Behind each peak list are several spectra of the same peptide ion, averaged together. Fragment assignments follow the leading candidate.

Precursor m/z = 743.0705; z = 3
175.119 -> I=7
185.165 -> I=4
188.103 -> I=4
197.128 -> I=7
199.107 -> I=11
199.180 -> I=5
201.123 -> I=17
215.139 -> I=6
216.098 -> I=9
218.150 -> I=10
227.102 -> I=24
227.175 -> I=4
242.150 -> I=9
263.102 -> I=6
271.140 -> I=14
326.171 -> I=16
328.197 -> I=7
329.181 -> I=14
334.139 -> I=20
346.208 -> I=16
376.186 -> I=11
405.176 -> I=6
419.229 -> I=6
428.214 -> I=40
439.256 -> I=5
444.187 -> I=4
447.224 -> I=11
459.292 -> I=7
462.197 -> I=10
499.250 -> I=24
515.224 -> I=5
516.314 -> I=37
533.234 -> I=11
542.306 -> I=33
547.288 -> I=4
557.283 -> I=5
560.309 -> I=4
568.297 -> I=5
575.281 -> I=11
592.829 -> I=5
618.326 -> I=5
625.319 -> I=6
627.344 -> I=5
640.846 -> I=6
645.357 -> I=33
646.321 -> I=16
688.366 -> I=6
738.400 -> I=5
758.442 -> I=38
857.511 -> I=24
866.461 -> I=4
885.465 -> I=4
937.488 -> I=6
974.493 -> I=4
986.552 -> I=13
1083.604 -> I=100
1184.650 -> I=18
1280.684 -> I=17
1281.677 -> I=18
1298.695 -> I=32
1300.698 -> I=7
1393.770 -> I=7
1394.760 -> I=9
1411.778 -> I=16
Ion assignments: 1083.604 = y10, 428.214 = EGIQ internal, 758.442 = y7, 516.314 = y5, 542.306 = y10 2+, 645.357 = y6, 1298.695 = y12, 227.102 = PE internal, 857.511 = y8, 334.139 = AFD internal, 1184.650 = y11, 1281.677 = y12-NH3, 201.123 = y2-NH3, 1280.684 = y12-H2O, 326.171 = PEV internal, 346.208 = y3, 1411.778 = y13, 329.181 = y3-NH3, 271.140 = AGAA internal, 986.552 = y9, 376.186 = FDI internal, 447.224 = AFDI internal, 199.107 = TP internal, 218.150 = y2, 1394.760 = y13-NH3, 242.150 = b3, 216.098 = NT internal, 328.197 = y3-H2O, 1393.770 = y13-H2O, 459.292 = y4, 640.846 = y12-H2O 2+, 263.102 = FD internal, 625.319 = PEVLEG internal, 405.176 = AAFD internal, 568.297 = PEVLE internal, 199.180 = II-CO internal, 592.829 = y11 2+, 439.256 = PEVL internal, 627.344 = y6-H2O, 188.103 = NT-CO internal, 227.175 = II internal, 885.465 = y16-NH3 2+
Proposed sequence: AVAGAAFDIINTPEVLEGIQAK
Confidence: almost certain
Modified residues: none | Calculated mass: 2226.1896 Da | Bond coverage: 13 of 21 | Source protein: Acetylornithine/succinyldiaminopimelate aminotransferase (argD, P18335) | Species: Escherichia coli

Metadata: Sample source (organism): Escherichia coli. Spectra were acquired by HCD fragmentation.